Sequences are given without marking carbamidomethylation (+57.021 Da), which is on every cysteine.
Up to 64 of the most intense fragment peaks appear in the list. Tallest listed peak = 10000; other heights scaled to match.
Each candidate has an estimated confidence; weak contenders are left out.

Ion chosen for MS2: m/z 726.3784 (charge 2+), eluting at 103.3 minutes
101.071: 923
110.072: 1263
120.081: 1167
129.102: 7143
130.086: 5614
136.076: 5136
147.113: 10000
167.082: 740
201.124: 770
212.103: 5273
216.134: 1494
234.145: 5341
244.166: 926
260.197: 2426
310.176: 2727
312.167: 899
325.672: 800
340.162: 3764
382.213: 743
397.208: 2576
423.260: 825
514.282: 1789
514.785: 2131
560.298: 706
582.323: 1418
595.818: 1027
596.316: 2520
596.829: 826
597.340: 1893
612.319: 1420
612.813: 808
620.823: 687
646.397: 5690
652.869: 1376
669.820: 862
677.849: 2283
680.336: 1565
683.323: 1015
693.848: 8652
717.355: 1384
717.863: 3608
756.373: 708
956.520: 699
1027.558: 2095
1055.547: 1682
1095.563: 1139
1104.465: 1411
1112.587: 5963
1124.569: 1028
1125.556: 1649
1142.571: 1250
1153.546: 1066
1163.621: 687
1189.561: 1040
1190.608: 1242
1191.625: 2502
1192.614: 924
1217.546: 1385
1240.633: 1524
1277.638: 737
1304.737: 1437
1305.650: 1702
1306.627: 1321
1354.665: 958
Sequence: PNQPYRWLSYK
Confidence: firm, 99%
Modifications: none
Chemical formula: C69H98N18O17
Precursor error: +4.5 ppm
Share of listed intensity explained: 51%
Protein: Long-chain-fatty-acid--CoA ligase 5 (ACSL5, Q9ULC5)
Location: 99-109
Species: Homo sapiens
Stretches of unproven order: P4-R6, W7-L8
Fragment annotation: [(147.113, "y1"), (129.102, "y1-H2O"), (1112.587, "y8"), (130.086, "y1-NH3"), (212.103, "b2"), (136.076, "imm(Y)"), (340.162, "b3"), (717.863, "precursor-NH3++"), (310.176, "y2"), (397.208, "y3"), (677.849, "y10++"), (1305.650, "b10"), (1055.547, "b8"), (1125.556, "b9-NH3"), (1240.633, "y9"), (612.319, "y9-NH3++"), (1142.571, "b9"), (1095.563, "y8-NH3"), (1124.569, "b9-H2O"), (101.071, "imm(Q)"), (312.167, "a3"), (201.124, "LS internal"), (1277.638, "a10"), (756.373, "b6"), (620.823, "y9++")]

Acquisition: The origin of the sample is Homo sapiens. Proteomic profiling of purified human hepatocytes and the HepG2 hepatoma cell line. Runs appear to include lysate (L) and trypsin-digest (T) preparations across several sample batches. The sample: method: Q Exactive, LC-MS/MS. Peptides were generated by digestion with trypsin. Fragmentation = HCD.